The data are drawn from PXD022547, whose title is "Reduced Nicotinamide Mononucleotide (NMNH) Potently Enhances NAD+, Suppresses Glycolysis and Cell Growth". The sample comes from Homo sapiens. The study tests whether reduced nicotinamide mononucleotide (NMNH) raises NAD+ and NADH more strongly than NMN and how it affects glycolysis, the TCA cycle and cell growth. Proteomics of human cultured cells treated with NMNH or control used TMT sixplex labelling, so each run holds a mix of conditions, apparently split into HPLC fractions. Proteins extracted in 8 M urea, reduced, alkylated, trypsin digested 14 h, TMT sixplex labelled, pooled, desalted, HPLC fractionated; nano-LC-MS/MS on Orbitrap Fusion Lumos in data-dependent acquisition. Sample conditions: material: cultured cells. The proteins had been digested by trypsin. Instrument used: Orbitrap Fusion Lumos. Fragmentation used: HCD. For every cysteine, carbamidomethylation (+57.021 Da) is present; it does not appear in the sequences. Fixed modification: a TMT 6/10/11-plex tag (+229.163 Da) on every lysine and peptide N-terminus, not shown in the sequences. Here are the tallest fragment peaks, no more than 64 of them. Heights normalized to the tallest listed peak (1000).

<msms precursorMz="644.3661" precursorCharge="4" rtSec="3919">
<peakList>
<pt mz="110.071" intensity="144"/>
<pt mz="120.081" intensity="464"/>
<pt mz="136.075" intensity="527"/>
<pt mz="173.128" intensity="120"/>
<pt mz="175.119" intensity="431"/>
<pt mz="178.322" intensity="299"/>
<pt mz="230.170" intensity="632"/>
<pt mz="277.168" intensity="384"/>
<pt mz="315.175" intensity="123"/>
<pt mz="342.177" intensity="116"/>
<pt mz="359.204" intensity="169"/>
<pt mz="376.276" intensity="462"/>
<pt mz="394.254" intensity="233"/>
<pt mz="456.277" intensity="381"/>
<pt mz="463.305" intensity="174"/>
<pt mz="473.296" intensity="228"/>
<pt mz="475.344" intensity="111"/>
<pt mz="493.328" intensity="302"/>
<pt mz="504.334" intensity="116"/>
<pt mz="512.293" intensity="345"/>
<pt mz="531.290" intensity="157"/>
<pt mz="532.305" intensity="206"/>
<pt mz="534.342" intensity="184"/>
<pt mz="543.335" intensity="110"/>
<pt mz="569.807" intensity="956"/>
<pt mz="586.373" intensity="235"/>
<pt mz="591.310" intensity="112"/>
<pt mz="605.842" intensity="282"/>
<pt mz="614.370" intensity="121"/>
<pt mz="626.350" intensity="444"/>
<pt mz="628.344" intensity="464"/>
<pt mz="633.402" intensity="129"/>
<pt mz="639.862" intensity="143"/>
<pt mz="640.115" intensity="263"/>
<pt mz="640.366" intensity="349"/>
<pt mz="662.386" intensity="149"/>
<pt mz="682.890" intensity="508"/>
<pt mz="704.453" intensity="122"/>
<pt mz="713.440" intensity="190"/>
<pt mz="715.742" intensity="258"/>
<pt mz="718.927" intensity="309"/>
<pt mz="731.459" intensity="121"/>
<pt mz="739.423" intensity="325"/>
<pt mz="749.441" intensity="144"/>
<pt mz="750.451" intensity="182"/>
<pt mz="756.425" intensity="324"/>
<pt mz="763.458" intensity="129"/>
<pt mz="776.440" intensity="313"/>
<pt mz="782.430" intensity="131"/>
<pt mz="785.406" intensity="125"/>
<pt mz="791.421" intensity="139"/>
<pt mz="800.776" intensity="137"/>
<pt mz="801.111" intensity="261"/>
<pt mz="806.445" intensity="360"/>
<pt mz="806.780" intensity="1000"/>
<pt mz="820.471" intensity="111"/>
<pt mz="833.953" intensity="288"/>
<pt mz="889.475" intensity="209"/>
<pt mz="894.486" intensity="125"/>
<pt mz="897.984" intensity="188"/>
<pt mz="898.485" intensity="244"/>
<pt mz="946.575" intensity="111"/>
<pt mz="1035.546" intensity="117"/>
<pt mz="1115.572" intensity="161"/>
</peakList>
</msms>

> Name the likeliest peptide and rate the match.
  SRPPLQDDLLFFEKAPSR (confidence 0.99)

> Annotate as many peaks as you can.
ion	m/z
imm(F)	120.081
y1	175.119
whole tag	230.170
b3-NH3++	277.168
y3-NH3	342.177
y3	359.204
y5++	394.254
b2-NH3	456.277
b7++	512.293
y7++	532.305
b8++	569.807
y8++	605.842
b9++	626.350
precursor-H2O++++	639.862
precursor-NH3++++	640.115
precursor-NH3++++ isotope	640.366
y9++	662.386
b10++	682.890
b14+++	715.742
y10++	718.927
b15+++	739.423
b11++	756.425
y11++	776.440
b17+++	800.776
b17+++ isotope	801.111
y12++	833.953
y13-NH3++	889.475
b13++	894.486
y13++	897.984
y13++ isotope	898.485
Another precursor seems to contribute: VDVAVNCAGIAVASK/3 at m/z 644.70, with y1 376.276, y2 463.305, y3 534.342, b3 543.335, b4 614.370, y5 704.453, b5 713.440, b9 1115.572